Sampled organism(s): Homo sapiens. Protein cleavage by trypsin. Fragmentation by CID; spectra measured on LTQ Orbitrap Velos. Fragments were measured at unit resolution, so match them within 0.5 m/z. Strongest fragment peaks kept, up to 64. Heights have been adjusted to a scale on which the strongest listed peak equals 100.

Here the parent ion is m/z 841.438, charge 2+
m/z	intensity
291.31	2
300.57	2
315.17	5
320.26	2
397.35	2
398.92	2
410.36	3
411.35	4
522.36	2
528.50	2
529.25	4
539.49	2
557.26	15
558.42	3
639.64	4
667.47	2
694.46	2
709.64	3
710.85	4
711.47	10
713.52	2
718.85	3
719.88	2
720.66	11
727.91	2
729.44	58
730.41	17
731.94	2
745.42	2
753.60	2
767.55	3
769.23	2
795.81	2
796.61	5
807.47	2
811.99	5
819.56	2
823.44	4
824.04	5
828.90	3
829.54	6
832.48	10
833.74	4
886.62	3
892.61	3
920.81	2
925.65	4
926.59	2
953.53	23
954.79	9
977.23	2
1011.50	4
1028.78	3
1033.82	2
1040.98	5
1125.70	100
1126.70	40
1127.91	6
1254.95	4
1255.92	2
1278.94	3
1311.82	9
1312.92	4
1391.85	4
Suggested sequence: LEQGEPWIPDLLGSK
P(correct): 0.99
Alternative assignments: n/a
Mods: none
Calculated monoisotopic mass: 1680.8723 Da
Intensity explained: 70%
Backbone bonds with an ion: 6 of 14
Protein: Zinc finger and SCAN domain-containing protein 29 (ZSCAN29, Q8IWY8)
Observed mass: 1680.861 Da
Residues the ladder does not order: L1-E2, G4-E5, W7-I8, P9-L12, G13-K15
Fragment matches:
y10 1125.70
y7 729.44
y10 isotope 1126.70
b8 953.53
y7 isotope 730.41
b5 557.26
y13++ 720.66
y7-H2O or y13-H2O++ 711.47
p-H2O++ 832.48
y12 1311.82
b7-NH3 823.44
a5 529.25
b4-NH3 411.35
y12 isotope 1312.92
b12 1391.85
y9 1028.78
b5 isotope 558.42
b4-H2O 410.36
y3 291.31